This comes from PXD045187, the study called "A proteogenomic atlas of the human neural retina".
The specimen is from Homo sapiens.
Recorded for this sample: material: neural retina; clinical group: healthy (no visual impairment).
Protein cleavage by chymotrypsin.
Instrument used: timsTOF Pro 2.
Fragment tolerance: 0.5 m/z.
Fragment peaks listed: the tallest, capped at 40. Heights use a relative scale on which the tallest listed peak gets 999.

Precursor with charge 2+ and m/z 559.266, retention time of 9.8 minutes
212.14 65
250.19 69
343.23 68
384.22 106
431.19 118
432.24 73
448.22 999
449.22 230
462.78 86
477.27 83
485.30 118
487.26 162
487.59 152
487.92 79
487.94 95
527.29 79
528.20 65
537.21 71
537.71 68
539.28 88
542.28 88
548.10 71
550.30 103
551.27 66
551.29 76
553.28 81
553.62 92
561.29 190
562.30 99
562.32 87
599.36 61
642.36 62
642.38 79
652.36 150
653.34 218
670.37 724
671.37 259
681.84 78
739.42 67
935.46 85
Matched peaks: b(7)++ at 384.22; y(4)-NH3 at 431.19; y(4) at 448.22; y(4) isotope at 449.22; b(5)-H2O at 539.28; parent-H2O++ at 550.30; y(5) at 561.29; a(6) at 642.38; b(6)-H2O at 652.36; b(6)-NH3 at 653.34; b(6) at 670.37; b(6) isotope at 671.37; a(7) at 739.42; b(9)-NH3 at 935.46
First choice: ANKQDLPNAM(ox) (strong, 85%); anything else (very weak, 15%)
Modified residues: oxidation on M10 | Chemical formula: C45H76N14O17S | Monoisotopic mass: 1116.5234 Da | Share of listed intensity explained: 61% | Backbone bonds with an ion: 3 of 9 | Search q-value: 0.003 | Specificity: one end was not made by the enzyme | Residues whose order the peaks leave open: A1-D5, N8-M10